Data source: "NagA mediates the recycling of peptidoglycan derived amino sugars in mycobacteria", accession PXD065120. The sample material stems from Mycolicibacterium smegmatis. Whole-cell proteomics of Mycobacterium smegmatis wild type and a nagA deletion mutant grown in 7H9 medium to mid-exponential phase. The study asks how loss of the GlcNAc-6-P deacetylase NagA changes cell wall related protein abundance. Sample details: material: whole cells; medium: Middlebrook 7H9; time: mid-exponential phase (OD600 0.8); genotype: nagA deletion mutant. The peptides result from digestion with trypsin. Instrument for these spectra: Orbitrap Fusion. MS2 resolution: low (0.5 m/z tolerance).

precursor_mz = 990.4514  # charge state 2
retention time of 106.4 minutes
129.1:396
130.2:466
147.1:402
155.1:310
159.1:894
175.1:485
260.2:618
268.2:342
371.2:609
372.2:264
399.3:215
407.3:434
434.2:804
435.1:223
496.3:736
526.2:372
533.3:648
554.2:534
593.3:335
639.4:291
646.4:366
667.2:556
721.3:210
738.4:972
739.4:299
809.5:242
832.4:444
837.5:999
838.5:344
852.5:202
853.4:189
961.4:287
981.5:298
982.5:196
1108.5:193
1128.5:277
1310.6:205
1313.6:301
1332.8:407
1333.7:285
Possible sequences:
#1 DEGDHLGEQFMQWFLK (0.99)
Modifications: none; Intensity explained: 33%; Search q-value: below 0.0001; Source protein: Ferritin BfrB (bfrB, A0R647); Location: 115-130; Taxon: Mycolicibacterium smegmatis; Precursor neutral mass: 1978.888 Da
Marked peaks: 159.1 [imm(W)], 260.2 [y2], 667.2 [b6], 554.2 [b5], 407.3 [y3], 147.1 [y1], 129.1 [y1-18], 593.3 [y4], 1313.6 [y10], 639.4 [a6], 1128.5 [b10], 721.3 [y5], 852.5 [y6]